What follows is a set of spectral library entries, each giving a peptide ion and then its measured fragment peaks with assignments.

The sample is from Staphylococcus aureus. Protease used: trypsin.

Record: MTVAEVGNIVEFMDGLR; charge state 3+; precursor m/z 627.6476
[
867.405   100.0 = y7,
210.025   82.7,
178.053   74.5,
345.224   60.6 = y3,
738.361   57.0 = y6,
966.470   47.5 = y8,
134.993   30.8,
133.086   28.8,
591.292   26.8 = y5,
203.019   26.8,
460.253   25.7 = y4,
802.380   24.5 = b8,
205.100   21.0 = a2,
355.070   18.2,
915.468   18.0 = b9,
233.096   17.3 = b2,
195.015   16.3,
176.020   16.2,
160.043   16.0,
532.244   13.9 = b5,
160.080   13.4,
215.085   12.7 = b2-H2O,
177.113   12.6,
201.123   11.4 = int(TV),
212.042   11.2,
150.059   10.7,
281.098   10.7,
234.008   10.5,
197.118   10.3,
281.975   9.9,
269.211   9.5,
175.119   9.4 = y1,
171.149   9.3,
212.022   9.1,
300.155   9.1 = int(VAE),
153.004   8.8,
172.072   8.7 = int(GN),
849.396   8.5 = y7-H2O,
157.097   8.4 = int(VG),
785.344   8.3 = b8-NH3,
759.399   8.1,
271.141   7.6 = int(VGN),
688.342   7.5 = b7,
1250.611   7.3 = y11,
631.312   7.1 = b6,
201.087   6.7 = int(AE),
613.299   6.5 = b6-H2O,
167.019   6.5,
314.153   6.5 = b3-H2O,
757.371   6.5,
131.071   6.5,
260.043   6.4,
222.503   6.4,
177.096   6.3,
265.980   6.3,
207.992   6.2,
146.994   6.1,
280.050   6.0,
229.119   6.0 = int(EV),
784.371   5.9 = b8-H2O,
161.009   5.9,
539.277   5.8,
263.077   5.8,
133.032   5.7
]
Conf.: 0.99

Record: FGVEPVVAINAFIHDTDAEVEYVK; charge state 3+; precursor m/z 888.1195
[
210.025   100.0,
1115.577   93.6 = y20++,
205.097   69.9 = b2,
304.165   69.0 = b3,
197.129   68.4 = int(PV),
1305.600   58.5 = y11,
967.984   50.1 = y17++,
195.015   48.9,
1017.516   45.0 = y18++,
229.118   42.3 = int(VE),
1750.828   41.0 = y15,
367.234   40.5 = int(PVVA),
433.209   36.6 = b4,
405.212   35.4 = a4,
1168.544   31.9 = y10,
296.198   27.8 = int(PVV),
1418.683   27.6 = y12,
228.134   25.7 = int(IN),
409.245   23.7 = y3,
932.458   22.8 = y16++,
201.124   22.5 = int(VE-CO),
837.437   22.3 = y7,
1565.760   21.5 = y13,
259.144   20.7,
1636.776   17.5 = y14,
975.554   17.3,
1067.053   16.9 = y19++,
1434.714   15.8,
286.140   15.6 = int(GVE),
797.399   14.8,
478.268   14.7,
744.384   14.6,
1088.601   14.5,
246.181   14.4 = y2,
1053.518   14.2 = y9,
1171.588   14.1 = y21-NH3++,
407.229   13.6,
876.418   13.6 = y15++ iso1,
347.012   13.1,
637.357   12.6 = y5,
212.021   12.0,
538.287   11.9 = y4,
480.319   11.7 = int(PVVAI),
1180.100   11.3 = y21++,
912.469   11.1,
1125.511   11.1,
379.237   11.1,
1637.803   11.0,
334.140   11.0,
665.399   10.6,
791.425   10.0,
911.453   9.9,
1863.918   9.9 = y16,
875.916   9.8 = y15++,
1935.914   9.6,
310.212   9.6,
1316.770   9.6,
1934.952   9.1 = y17,
280.165   9.0,
653.299   8.8 = y11++,
385.136   8.5,
594.363   8.5 = int(PVVAIN),
1258.636   8.2 = b23++,
329.001   8.1
]
Conf.: 0.99

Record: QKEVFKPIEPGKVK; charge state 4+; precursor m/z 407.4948
[
129.102   100.0 = y1-H2O,
528.352   34.5 = y5,
120.081   34.4 = b2-H2O++,
136.076   20.6,
147.113   19.8 = y1,
239.971   19.7,
183.150   18.8,
264.679   17.5 = y5++,
400.266   15.4,
130.086   14.8 = y1-NH3,
431.297   11.6 = y4,
253.987   11.0,
382.246   11.0 = int(PGKV),
257.983   10.1,
246.180   9.2 = y2,
200.637   9.1,
131.082   9.1,
240.135   8.2 = b2-NH3,
615.319   8.1 = b5-NH3,
495.791   7.7,
186.124   7.3,
272.173   7.2,
541.310   7.1 = b9-H2O++,
283.175   7.0 = int(PGK),
476.783   6.9 = b8-H2O++,
536.282   6.8,
434.268   6.5 = y8++,
463.279   6.5,
639.382   6.3 = y6-H2O,
369.176   6.3 = b3-NH3,
463.775   6.3,
257.163   6.2 = b2,
575.342   5.8,
1355.118   5.7,
219.150   5.7,
657.387   5.7 = y6,
775.451   5.5,
201.123   5.4,
403.238   5.3 = prec-NH3++++,
308.862   5.2,
173.128   5.0,
175.119   5.0,
301.140   4.7,
964.975   4.6,
848.816   4.5,
421.257   4.5,
175.089   4.4,
129.052   4.4,
393.755   4.1,
274.192   3.9,
239.902   3.9,
347.228   3.9,
155.118   3.7,
153.527   3.6,
180.049   3.5
]
Conf.: 0.99

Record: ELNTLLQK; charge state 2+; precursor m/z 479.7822
[
215.139   100.0 = a2,
197.129   84.8,
86.097   69.7 = imm. L/I,
388.255   45.4 = y3,
147.113   40.3 = y1,
716.430   38.5 = y6,
258.145   36.2 = y2-NH3,
275.171   32.9 = y2,
501.340   31.2 = y4,
225.123   29.7 = b2-H2O,
422.203   28.5,
602.387   27.9 = y5,
129.102   26.8 = y1-H2O,
130.086   22.6 = y1-NH3,
440.213   21.7 = b4-H2O,
257.161   21.2 = y2-H2O,
87.056   20.9 = imm. N,
339.166   20.8 = b3-H2O,
84.081   16.4 = imm. K-NH3,
216.098   15.8 = int(NT),
136.076   15.2,
84.045   15.2 = imm. E-H2O,
350.207   13.8 = y6-NH3++,
102.055   13.8 = a1,
242.150   13.4 = int(LQ),
329.182   13.1 = a3,
508.276   12.6,
243.134   11.7 = b2,
699.404   11.5 = y6-NH3,
535.287   11.0,
72.082   10.8,
595.286   10.6,
349.715   10.0 = y6-H2O++,
188.103   8.4 = int(NT-CO),
129.066   8.2,
240.136   8.2,
311.171   7.7,
101.071   7.5 = imm. Q,
462.266   7.1,
171.149   6.7,
353.219   6.6,
395.193   6.5,
327.203   6.5,
507.294   6.2,
698.417   6.1 = y6-H2O,
708.369   6.0,
223.108   5.9,
553.299   5.9 = b5-H2O,
536.273   5.8,
70.030   5.7,
301.187   5.6,
442.267   5.3 = int(LNTL),
198.088   5.3 = int(NT-H2O),
70.066   5.3,
141.066   5.1,
294.146   4.8,
396.189   4.5,
170.093   4.5,
88.040   4.4,
178.054   4.3,
423.200   4.3,
171.077   4.3,
341.693   4.0,
412.221   3.8
]
Conf.: 0.99

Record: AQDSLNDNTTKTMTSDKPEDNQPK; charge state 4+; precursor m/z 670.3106
[
827.389   100.0 = y7,
441.101   39.1,
200.103   36.8 = b2,
210.026   30.7,
244.166   30.1 = y2,
475.088   29.3,
827.050   28.0 = y22+++,
486.267   22.7 = y4,
439.104   21.8,
652.134   18.1,
721.997   17.6 = y19+++,
414.198   16.6 = y7++,
262.057   15.8,
547.723   12.4,
910.946   12.4 = y16++,
457.078   12.2,
212.022   12.1,
246.080   12.1,
760.028   11.8,
1082.502   11.7 = y19++,
478.248   11.3 = y8++,
298.140   10.6,
612.251   10.0,
315.130   9.9 = b3,
661.792   9.3,
864.067   9.3,
1025.476   9.0 = y18++,
1073.986   9.0 = y19-NH3++,
745.846   8.9 = y13++,
1094.452   8.8,
648.049   8.8,
760.353   8.6,
821.372   8.3,
280.068   7.8,
203.067   7.5 = int(DS),
648.301   7.4,
473.088   7.3,
584.233   6.9 = int(PEDNQ),
789.034   6.9,
955.490   6.8 = y8,
710.655   6.4,
579.276   6.3 = y10++,
226.119   6.2 = int(QP),
630.294   6.2,
683.986   5.9 = y18+++,
788.710   5.9 = y21+++,
759.702   5.9 = y20+++,
860.425   5.6 = y15++,
264.053   5.6,
491.079   5.6,
348.093   5.5,
979.404   5.4,
630.809   5.4,
298.108   5.3 = b3-NH3,
911.437   5.3,
1258.592   5.3 = y11,
1223.492   5.3,
1016.963   5.2 = y18-NH3++,
458.073   5.0,
635.102   5.0,
695.823   4.9,
967.967   4.9 = y17++,
629.801   4.7 = y11++,
1524.668   4.7
]
Conf.: 0.99